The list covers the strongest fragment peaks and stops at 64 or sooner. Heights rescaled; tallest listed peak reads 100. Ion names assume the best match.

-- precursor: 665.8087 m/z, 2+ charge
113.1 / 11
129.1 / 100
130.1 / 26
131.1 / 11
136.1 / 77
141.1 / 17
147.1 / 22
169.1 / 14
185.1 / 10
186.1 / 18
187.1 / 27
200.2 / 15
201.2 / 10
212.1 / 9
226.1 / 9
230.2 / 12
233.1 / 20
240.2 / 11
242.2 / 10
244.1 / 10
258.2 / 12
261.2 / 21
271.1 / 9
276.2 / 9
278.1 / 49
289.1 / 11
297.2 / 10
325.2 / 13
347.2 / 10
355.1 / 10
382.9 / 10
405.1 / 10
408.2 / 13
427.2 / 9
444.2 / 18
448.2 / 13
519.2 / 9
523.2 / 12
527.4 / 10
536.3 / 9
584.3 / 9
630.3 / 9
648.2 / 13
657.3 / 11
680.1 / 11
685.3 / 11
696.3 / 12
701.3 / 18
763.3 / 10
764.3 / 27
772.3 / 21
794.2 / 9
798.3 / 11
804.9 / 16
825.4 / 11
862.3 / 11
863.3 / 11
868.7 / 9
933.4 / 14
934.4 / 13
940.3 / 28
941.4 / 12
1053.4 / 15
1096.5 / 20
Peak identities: 147.1 is y1+, 261.2 is y2+, 408.2 is y3+, 536.3 is y4+, 696.3 is y5+, 825.4 is y6+, 940.3 is y7+, 1053.4 is y8+, 278.1 is b2+, 129.1 is y1-H2O+, 244.1 is y2-NH3+, 519.2 is y4-NH3+, 941.4 is y7+ isotope
Sequence: YNIDEC(cam)KFNK
Est. probability: 99%
Observed mass: 1329.603 Da | Order not fixed by the main ion series: Y1-N2

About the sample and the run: The specimen is from Plasmodium berghei anka. Conditions of this sample: strain: ANKA. The fragment scans are low resolution (about ±0.5 m/z).